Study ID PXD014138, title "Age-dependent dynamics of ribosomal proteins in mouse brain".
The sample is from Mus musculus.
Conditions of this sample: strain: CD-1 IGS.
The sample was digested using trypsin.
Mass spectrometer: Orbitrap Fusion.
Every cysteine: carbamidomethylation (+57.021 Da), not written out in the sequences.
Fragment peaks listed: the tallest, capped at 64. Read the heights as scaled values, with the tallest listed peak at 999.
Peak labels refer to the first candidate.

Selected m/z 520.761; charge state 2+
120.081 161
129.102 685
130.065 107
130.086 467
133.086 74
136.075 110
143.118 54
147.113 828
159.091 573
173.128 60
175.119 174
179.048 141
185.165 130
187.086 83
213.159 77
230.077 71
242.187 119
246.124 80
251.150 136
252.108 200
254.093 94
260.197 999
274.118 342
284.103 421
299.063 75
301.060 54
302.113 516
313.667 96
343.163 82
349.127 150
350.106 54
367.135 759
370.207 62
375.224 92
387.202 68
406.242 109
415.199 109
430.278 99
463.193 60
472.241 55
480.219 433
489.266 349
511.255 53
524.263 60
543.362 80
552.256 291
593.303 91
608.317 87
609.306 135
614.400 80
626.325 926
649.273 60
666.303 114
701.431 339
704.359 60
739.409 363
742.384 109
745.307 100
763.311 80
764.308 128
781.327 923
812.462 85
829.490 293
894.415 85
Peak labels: {"y1": 147.113, "y2": 260.197, "y3": 375.224, "y4": 489.266, "y5": 626.325, "y5^2": 313.667, "y6": 739.409, "y6^2": 370.207, "b2": 302.113, "b3": 415.199, "b4": 552.256, "b5": 666.303, "b6": 781.327, "b7": 894.415, "y1-H2O": 129.102, "y1-NH3": 130.086, "y2-H2O": 242.187, "y4-NH3": 472.241, "y5-H2O": 608.317, "b2-H2O": 284.103, "b5-NH3": 649.273, "b6-H2O": 763.311, "a2": 274.118, "a3": 387.202, "a4": 524.263, "int(ND)": 230.077, "int(LH)": 251.150, "int(HN)": 252.108, "int(NDL)": 343.163, "int(HND)": 367.135, "int(LHND)": 480.219, "immonium W": 159.091}
Peptide matches:
1. [+27.9949]-SWLHNDLK, probability 90%
Modified residues: formylation on the N-terminus; Theoretical neutral mass: 1039.5087 Da; Intensity explained: 75%; Cleavages seen: 6 of 7; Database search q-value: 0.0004; Taxon: Mus musculus; Observed mass: 1039.507 Da; Stretches of unproven order: S1-W2